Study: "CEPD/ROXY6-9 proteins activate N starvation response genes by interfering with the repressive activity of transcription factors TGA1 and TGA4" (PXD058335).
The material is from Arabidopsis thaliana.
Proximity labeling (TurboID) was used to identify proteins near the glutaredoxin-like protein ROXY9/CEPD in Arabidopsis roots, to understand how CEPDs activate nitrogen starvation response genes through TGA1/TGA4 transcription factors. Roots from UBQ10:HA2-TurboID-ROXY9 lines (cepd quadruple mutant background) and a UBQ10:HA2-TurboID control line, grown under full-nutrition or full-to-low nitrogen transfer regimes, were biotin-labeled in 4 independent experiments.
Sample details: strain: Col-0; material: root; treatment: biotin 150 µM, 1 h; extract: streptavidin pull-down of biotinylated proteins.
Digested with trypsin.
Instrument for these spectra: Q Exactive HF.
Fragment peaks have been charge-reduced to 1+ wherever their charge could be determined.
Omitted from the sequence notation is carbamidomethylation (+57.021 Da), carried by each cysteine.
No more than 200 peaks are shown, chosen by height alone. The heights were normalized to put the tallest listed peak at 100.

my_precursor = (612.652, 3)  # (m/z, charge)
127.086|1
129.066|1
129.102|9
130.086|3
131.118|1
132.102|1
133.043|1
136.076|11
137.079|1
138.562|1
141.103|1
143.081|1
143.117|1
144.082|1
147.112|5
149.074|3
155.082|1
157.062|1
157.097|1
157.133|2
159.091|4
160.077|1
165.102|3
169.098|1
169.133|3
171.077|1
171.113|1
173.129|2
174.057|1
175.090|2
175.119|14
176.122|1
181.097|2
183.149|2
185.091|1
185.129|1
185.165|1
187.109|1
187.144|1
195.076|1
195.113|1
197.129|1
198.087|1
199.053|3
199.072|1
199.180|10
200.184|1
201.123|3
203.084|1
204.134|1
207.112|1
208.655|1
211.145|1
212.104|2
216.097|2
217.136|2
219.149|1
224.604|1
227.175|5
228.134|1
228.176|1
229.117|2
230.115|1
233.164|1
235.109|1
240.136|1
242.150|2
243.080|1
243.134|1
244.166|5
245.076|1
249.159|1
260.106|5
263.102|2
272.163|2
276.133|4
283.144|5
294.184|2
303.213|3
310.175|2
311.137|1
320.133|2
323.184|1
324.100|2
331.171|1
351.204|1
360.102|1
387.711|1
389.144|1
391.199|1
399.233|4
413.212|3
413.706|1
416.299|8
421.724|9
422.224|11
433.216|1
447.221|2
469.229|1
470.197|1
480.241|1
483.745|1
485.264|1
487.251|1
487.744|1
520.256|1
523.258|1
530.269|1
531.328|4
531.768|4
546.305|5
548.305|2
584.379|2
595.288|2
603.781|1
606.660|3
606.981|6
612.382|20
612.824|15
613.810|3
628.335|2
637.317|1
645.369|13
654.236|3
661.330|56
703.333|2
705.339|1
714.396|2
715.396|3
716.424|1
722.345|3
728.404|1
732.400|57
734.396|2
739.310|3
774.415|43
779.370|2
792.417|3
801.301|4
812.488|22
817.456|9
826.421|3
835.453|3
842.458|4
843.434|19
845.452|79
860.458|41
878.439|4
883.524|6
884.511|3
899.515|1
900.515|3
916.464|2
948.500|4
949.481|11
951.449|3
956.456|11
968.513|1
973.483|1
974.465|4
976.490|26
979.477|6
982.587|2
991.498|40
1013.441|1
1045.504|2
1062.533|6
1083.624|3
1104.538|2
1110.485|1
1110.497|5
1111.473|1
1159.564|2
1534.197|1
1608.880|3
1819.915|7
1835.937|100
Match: RLEFDLAMQSNDLKR, 0.99
Modified residues: none | Explained intensity: 66% | Cleavages seen: 12 of 14 | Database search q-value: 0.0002 | Order not fixed by the main ion series: R1-E3
Annotation: 127.086 is b_2-NH3++, 157.133 is internal-LA-CO, 175.090 is internal-AM-CO, 175.119 is y_1+, 176.122 is y_1+ isotope, 185.129 is internal-LA, 198.087 is internal-QS-H2O, 201.123 is internal-DL-CO, 203.084 is internal-AM, 208.655 is y_3++, 216.097 is internal-QS, 229.117 is internal-DL, 235.109 is internal-FD-CO, 243.134 is internal-LE, 260.106 is internal-MQ, 263.102 is internal-FD, 303.213 is y_2+, 323.184 is y_5++, 331.171 is b_5++, 387.711 is b_6++, 399.233 is b_3+, 416.299 is y_3+, 421.724 is y_7-H2O++, 422.224 is y_7-NH3++, 447.221 is internal-FDLA, 480.241 is b_8-NH3++, 487.251 is y_8-H2O++, 487.744 is y_8-NH3++, 523.258 is y_9-NH3++, 531.328 is y_4+, 531.768 is y_9++, 546.305 is b_4+, 606.981 is precursor-NH3+++, 628.335 is y_5-NH3+, 637.317 is y_11-NH3++, 645.369 is y_5+, 661.330 is b_5+, 714.396 is y_6-H2O+, 732.400 is y_6+, 774.415 is b_6+, 817.456 is a_7+, 843.434 is y_7-NH3+, 845.452 is b_7+, 860.458 is y_7+, 948.500 is a_8+, 973.483 is y_8-H2O+, 974.465 is y_8-NH3+, 976.490 is b_8+, 991.498 is y_8+, 1045.504 is y_9-NH3+, 1062.533 is y_9+, 1104.538 is b_9+, 1835.937 is precursor+